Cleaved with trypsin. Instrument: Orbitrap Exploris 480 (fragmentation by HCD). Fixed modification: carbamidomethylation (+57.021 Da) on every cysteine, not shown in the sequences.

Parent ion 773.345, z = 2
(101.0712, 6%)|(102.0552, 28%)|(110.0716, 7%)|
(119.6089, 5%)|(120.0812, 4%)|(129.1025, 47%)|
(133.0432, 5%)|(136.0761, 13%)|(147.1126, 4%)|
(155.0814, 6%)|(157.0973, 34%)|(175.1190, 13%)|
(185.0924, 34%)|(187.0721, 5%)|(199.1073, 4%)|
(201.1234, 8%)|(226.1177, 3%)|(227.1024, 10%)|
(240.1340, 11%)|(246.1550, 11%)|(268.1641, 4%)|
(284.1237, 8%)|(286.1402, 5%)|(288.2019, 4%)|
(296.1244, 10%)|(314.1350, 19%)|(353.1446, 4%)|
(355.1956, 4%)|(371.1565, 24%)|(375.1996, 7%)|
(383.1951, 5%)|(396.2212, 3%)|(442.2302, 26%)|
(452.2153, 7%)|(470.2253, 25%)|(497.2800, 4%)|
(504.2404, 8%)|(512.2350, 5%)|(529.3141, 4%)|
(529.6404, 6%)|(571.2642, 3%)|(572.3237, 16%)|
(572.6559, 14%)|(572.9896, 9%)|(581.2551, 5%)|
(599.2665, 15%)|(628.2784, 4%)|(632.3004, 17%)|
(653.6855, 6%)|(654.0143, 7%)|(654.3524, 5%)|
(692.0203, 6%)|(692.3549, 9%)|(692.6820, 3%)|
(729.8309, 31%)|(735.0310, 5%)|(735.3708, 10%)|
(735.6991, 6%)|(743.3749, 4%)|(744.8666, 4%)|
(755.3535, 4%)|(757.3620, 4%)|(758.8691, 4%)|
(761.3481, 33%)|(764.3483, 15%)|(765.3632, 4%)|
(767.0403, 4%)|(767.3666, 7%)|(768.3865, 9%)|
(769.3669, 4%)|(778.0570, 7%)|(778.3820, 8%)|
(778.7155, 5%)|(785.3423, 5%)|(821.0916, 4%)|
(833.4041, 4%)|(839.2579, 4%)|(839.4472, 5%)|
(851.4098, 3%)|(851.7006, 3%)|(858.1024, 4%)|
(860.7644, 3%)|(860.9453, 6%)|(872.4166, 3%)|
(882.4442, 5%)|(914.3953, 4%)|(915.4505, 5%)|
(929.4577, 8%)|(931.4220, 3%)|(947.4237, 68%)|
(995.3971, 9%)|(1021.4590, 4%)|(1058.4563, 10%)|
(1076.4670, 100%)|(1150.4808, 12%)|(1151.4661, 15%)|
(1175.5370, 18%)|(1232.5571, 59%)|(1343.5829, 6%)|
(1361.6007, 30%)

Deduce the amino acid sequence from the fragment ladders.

Given a precursor m/z of 773.345 and a charge of 2+, the neutral mass equals 1544.675 Da.

The y-ion series, read from the C-terminus, with a start of 19.018 (water plus a proton):
y1 175.1190: +156.1012 = R
y2 246.1550: +71.0360 = A
y3 375.1996: +129.0446 = E
y4 504.2404: +129.0408 = E
y5 632.3004: +128.0600 = Q
y6 761.3481: +129.0477 = E
y7 947.4237: +186.0756 = W
y8 1076.4670: +129.0433 = E
y9 1175.5370: +99.0700 = V
y10 1232.5571: +57.0201 = G
y11 1361.6007: +129.0436 = E
How far from the last y ion to MH+? 184.08 = a gap, perhaps P + S

Reading from the N-terminal end, the b series starts at a proton (1.007):
b2 185.0924: +184.0851 = a gap, perhaps P + S
b3 314.1350: +129.0426 = E
b4 371.1565: +57.0215 = G
b5 470.2253: +99.0688 = V
b6 599.2665: +129.0412 = E
b7 785.3423: +186.0758 = W
b8 914.3953: +129.0530 = E

From these steps alone: <gap 184.0851>EGVEWEQEEAR.

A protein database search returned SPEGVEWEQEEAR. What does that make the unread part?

184.0851 Da is SP, whose residues add up to 184.085.
Total: 1544.674 Da calculated, 1544.675 Da from the precursor.

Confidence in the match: confident
Fragment assignments: Imm-Q 101.0712; Imm-E 102.0552; a2 157.0973; y1 175.1190; b2 185.0924; internal-EG 187.0721; internal-PE-CO 199.1073; internal-PE 227.1024; y2 246.1550; internal-PEG 284.1237; a3 286.1402; b3-H2O 296.1244; b3 314.1350; b4-H2O 353.1446; b4 371.1565; y3 375.1996; internal-PEGV 383.1951; a5 442.2302; b5-H2O 452.2153; b5 470.2253; y4 504.2404; internal-PEGVE 512.2350; b6-H2O 581.2551; b6 599.2665; y5 632.3004; y12^2 729.8309; y6 761.3481; b7 785.3423; b8 914.3953; y7 947.4237; y8-H2O 1058.4563; y8 1076.4670; y9 1175.5370; y10 1232.5571; y11-H2O 1343.5829; y11 1361.6007